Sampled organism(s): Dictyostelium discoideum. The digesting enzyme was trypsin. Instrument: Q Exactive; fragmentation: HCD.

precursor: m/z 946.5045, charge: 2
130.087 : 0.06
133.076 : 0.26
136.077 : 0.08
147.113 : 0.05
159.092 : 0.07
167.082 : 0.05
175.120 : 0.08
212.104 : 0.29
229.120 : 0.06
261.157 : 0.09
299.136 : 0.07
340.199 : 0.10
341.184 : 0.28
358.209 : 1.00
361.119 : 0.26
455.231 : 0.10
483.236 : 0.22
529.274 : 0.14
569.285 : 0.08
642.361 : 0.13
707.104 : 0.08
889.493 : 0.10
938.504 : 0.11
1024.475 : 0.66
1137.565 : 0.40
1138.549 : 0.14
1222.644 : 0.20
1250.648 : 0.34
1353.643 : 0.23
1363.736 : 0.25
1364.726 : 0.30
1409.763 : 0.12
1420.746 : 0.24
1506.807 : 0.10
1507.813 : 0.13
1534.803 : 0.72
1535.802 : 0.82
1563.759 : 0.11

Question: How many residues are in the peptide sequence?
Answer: It contains 16 residues.

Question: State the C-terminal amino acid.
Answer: Lysine (K).

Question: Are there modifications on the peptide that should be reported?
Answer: None to report.

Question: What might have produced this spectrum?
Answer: YYRPTEVDLLLGNPNK
Confidence: firm, 99%

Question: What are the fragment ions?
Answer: y3 = 358.21, b13 M+1 = 1535.80, b13 = 1534.80, b8 = 1024.48, b9 = 1137.57, b10 = 1250.65, int. NP = 212.10, y3-NH3 = 341.18, b11 = 1363.74, b12 = 1420.75, b3 = 483.24, a10 = 1222.64, y5 = 529.27, y6 = 642.36, a13 M+1 = 1507.81, y13 = 1409.76, y4-NH3 = 455.23, a13 = 1506.81, y3-H2O = 340.20, y2 = 261.16, b9++ = 569.29, Imm-Y = 136.08, a2 = 299.14, int. EV = 229.12, y1-NH3 = 130.09, y1 = 147.11

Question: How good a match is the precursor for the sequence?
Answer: Computed m/z 946.4993, giving +5.5 ppm error.